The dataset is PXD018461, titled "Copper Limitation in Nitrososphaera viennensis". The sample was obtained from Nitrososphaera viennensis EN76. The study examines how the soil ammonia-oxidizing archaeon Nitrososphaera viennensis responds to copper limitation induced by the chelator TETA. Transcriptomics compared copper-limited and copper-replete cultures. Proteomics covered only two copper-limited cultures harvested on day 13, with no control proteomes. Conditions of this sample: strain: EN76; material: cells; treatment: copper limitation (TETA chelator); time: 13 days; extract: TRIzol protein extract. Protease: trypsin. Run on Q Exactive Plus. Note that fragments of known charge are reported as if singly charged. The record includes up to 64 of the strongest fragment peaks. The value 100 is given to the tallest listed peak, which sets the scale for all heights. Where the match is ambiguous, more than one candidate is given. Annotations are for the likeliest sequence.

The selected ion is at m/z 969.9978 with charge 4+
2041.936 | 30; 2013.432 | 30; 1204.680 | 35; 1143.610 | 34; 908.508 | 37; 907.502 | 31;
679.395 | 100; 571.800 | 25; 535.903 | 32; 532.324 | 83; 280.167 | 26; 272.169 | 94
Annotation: [(532.32, "y4"), (571.80, "b11^2"), (679.40, "y5"), (907.50, "y7"), (1204.68, "y10"), (2041.94, "y17-NH3")]
Proposed sequence: IDKGAVESTQLLTTLFTEEHC[Carbamidomethyl]VAEPSLEVFPIFR
Est. probability: 0.60
Next best: none
Precursor neutral mass: 3875.962 Da